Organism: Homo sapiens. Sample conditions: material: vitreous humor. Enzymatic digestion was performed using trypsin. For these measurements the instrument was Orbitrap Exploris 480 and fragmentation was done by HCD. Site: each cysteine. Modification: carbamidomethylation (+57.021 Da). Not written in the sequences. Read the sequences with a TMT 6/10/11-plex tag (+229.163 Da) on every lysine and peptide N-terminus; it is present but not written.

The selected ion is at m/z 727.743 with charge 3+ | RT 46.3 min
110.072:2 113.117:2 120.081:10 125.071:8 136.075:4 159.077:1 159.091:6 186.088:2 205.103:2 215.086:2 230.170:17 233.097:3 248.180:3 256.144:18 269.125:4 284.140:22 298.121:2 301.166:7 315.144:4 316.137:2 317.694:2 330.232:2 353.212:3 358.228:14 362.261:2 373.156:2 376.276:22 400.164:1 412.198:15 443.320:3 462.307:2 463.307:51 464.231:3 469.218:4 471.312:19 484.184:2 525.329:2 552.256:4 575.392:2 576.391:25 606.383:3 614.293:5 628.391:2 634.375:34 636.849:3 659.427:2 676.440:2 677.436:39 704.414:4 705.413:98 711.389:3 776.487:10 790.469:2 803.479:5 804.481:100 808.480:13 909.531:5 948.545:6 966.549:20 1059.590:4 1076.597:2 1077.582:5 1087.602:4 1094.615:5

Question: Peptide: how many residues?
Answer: 15 residues in total.

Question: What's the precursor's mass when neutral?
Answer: 2180.207 Da, which is the difference m/z − 1.00728 multiplied by 3.

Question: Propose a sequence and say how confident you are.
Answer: QIYAVPWQGTMTLSK
Posterior probability: 0.99

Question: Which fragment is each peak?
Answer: 376.276 (y1) | 463.307 (y2) | 576.391 (y3) | 677.436 (y4) | 808.480 (y5) | 909.531 (y6) | 966.549 (y7) | 1094.615 (y8) | 358.228 (b1) | 471.312 (b2) | 634.375 (b3) | 705.413 (b4) | 804.481 (b5) | 659.427 (y4-H2O) | 790.469 (y5-H2O) | 948.545 (y7-H2O) | 1076.597 (y8-H2O) | 1077.582 (y8-NH3) | 330.232 (a1) | 443.320 (a2) | 606.383 (a3) | 776.487 (a5) | 159.077 (int. GT) | 186.088 (int. QG) | 205.103 (int. TM-CO) | 215.086 (int. TM-H2O) | 233.097 (int. TM) | 256.144 (int. PW-CO) | 284.140 (int. PW) | 315.144 (int. WQ) | 412.198 (int. PWQ) | 469.218 (int. PWQG) | 136.075 (Y immonium) | 159.091 (W immonium) | 230.170 (intact tag)

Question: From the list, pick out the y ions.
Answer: y1, y2, y3, y4, y5, y6, y7 and y8.

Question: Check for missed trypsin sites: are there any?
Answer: Missed sites: 0.

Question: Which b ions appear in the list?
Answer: b1, b2, b3, b4 and b5.